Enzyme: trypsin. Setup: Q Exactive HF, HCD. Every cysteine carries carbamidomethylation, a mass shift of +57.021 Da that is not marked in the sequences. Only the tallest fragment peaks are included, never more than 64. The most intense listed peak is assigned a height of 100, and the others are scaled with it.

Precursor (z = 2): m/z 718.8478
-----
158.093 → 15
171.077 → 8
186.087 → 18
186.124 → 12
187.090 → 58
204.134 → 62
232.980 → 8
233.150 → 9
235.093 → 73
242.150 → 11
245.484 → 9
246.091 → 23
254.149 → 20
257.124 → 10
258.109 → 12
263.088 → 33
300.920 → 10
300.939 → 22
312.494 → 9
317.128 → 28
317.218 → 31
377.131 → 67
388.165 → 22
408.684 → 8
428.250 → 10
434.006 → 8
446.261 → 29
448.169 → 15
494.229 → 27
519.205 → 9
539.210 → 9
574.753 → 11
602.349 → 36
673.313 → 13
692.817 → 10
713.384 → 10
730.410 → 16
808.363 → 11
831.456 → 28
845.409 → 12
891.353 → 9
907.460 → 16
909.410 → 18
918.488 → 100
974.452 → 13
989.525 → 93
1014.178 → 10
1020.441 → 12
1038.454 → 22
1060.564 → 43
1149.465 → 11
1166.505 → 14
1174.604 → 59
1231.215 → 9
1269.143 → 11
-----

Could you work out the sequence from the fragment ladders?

From precursor m/z 718.8478 and charge 2+, the neutral mass comes to 1435.681 Da.

Series: y; read from: C-terminus; start: water plus a proton (19.018):
y2 204.134: +185.116 = tentatively G + K, order unknown
y3 317.218: +113.084 = L/I
y4 446.261: +129.043 = E
y 602.349: +156.088 = tentatively R, or G + V, order unknown
y 730.410: +128.061 = Q
y 831.456: +101.046 = T
y 918.488: +87.032 = S
y 989.525: +71.037 = A
y 1060.564: +71.039 = A
y 1174.604: +114.040 = N
Remainder from the last y ion to MH+: 262.08 = tentatively D + F, or M + M, order unknown

Starting from a proton (1.007), the b series reads from the N-terminus:
b2 263.088: +262.081 = tentatively D + F, or D + M(+15.99), or M + M, order unknown
b3 377.131: +114.043 = N
b4 448.169: +71.038 = A
b5 519.205: +71.036 = A

What the steps support is [gap 262.081]NAASTQ[gap 156.088]EL[gap 185.116]; they leave the rest open. L stands for leucine or isoleucine, which have the same mass.

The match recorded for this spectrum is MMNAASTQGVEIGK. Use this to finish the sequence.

262.081 Da is MM, whose residues add up to 262.081.
156.088 Da is GV, whose residues add up to 156.090.
185.116 Da is GK, whose residues add up to 185.116.
Calculated mass 1435.680 Da; observed 1435.681 Da.

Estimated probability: 0.99
Marked peaks: 204.134 -> y2, 317.218 -> y3, 446.261 -> y4, 602.349 -> y6, 730.410 -> y7, 831.456 -> y8, 918.488 -> y9, 989.525 -> y10, 1060.564 -> y11, 1174.604 -> y12, 263.088 -> b2, 377.131 -> b3, 448.169 -> b4, 519.205 -> b5, 186.124 -> y2-H2O, 428.250 -> y4-H2O, 713.384 -> y7-NH3, 235.093 -> a2, 158.093 -> internal NA-CO, 186.087 -> internal NA, 246.091 -> internal MN, 257.124 -> internal NAA, 317.128 -> internal MNA, 388.165 -> internal MNAA